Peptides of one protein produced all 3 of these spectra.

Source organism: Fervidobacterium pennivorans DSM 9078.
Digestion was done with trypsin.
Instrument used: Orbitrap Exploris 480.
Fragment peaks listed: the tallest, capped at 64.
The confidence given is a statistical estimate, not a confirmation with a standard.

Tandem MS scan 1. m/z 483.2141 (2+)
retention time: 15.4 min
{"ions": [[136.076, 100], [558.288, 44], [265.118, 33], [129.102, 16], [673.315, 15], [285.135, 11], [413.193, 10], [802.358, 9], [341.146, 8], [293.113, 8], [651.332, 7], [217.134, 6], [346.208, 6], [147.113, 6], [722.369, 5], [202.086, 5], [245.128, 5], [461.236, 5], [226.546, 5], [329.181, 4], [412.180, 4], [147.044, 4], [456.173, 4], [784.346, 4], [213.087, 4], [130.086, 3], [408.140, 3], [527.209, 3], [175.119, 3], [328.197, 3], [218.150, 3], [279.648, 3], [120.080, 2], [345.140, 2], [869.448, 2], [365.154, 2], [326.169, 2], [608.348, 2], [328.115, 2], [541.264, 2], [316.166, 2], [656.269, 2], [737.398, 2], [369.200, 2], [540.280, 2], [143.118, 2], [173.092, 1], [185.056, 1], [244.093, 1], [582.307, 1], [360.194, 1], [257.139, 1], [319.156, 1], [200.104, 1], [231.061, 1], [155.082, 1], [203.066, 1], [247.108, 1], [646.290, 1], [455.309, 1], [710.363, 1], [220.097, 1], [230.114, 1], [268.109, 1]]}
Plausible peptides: {"YEDPDQAK": "secure"}
Ion assignments:
m/z 129.10: y1-H2O
m/z 130.09: y1-NH3
m/z 136.08: immonium Y
m/z 147.11: y1
m/z 200.10: int QA
m/z 213.09: int DP
m/z 218.15: y2
m/z 244.09: int DQ
m/z 265.12: a2
m/z 279.65: y5^2
m/z 293.11: b2
m/z 328.12: int DPD
m/z 328.20: y3-H2O
m/z 329.18: y3-NH3
m/z 341.15: int PDQ
m/z 346.21: y3
m/z 408.14: b3
m/z 412.18: int PDQA
m/z 456.17: int DPDQ
m/z 461.24: y4
m/z 540.28: y5-H2O
m/z 541.26: y5-NH3
m/z 558.29: y5
m/z 673.32: y6
m/z 784.35: y7-H2O
m/z 802.36: y7

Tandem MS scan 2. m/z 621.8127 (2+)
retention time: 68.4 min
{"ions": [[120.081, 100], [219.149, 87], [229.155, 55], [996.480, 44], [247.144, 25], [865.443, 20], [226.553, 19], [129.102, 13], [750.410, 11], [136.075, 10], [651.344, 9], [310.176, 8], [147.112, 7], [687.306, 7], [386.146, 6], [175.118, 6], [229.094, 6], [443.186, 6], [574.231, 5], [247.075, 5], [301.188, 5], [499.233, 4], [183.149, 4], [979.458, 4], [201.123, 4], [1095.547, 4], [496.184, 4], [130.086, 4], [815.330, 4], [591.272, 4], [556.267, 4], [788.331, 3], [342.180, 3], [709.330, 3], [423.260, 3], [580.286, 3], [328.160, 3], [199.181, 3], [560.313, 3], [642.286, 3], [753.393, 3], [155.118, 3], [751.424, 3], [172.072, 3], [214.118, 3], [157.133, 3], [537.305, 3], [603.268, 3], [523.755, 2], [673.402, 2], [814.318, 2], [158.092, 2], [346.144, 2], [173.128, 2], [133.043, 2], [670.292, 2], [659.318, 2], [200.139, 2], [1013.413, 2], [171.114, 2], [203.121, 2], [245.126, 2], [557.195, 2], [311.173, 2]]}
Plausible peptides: {"FVMDVNNIYK": "secure"}
Ion assignments:
m/z 120.08: immonium F
m/z 129.10: y1-H2O
m/z 130.09: y1-NH3
m/z 136.08: immonium Y
m/z 147.11: y1
m/z 214.12: int VN
m/z 219.15: a2
m/z 229.09: int NN
m/z 247.08: int MD
m/z 247.14: b2
m/z 310.18: y2
m/z 328.16: int VNN
m/z 346.14: int VMD
m/z 423.26: y3
m/z 443.19: int DVNN
m/z 537.31: y4
m/z 651.34: y5
m/z 750.41: y6
m/z 865.44: y7
m/z 979.46: y8-NH3
m/z 996.48: y8
m/z 1095.55: y9

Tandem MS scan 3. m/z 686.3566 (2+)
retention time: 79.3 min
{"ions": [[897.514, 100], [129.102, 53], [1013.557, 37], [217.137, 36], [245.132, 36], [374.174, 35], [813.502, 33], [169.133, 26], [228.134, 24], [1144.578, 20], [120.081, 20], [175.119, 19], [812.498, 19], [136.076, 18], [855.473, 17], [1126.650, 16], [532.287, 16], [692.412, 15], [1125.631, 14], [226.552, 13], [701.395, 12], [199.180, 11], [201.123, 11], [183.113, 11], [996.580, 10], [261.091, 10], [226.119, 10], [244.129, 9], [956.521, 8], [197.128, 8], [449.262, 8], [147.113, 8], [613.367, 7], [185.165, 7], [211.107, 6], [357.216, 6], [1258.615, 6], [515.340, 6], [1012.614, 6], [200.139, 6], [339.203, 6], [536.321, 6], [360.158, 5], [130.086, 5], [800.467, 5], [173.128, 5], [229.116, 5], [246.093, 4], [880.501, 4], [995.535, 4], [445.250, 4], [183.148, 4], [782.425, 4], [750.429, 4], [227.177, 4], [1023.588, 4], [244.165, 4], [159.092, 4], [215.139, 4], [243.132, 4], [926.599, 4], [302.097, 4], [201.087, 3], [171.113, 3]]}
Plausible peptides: {"INMGTYGVFTIR": "secure"}
Ion assignments:
m/z 120.08: immonium F
m/z 136.08: immonium Y
m/z 175.12: y1
m/z 200.14: a2
m/z 211.11: b2-NH3
m/z 228.13: b2
m/z 536.32: y4
m/z 692.41: y6
m/z 855.47: y7
m/z 956.52: y8
m/z 995.54: y9-H2O
m/z 1013.56: y9
m/z 1144.58: y10
m/z 1258.62: y11
Probably mixed in: IMEVPVGEGLLGR, 2+, precursor 685.38. Ions: b2 245.13, b3 374.17, y7 701.40, y8 800.47, y9 897.51, y10 996.58, y11 1125.63

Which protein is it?
DUF3242 domain-containing protein (Ferpe_1756, H9UE66).

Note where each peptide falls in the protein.
YEDPDQAK (87-94), INMGTYGVFTIR (115-126), FVMDVNNIYK (152-161).

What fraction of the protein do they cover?
30 of 167 amino acid residues (18%).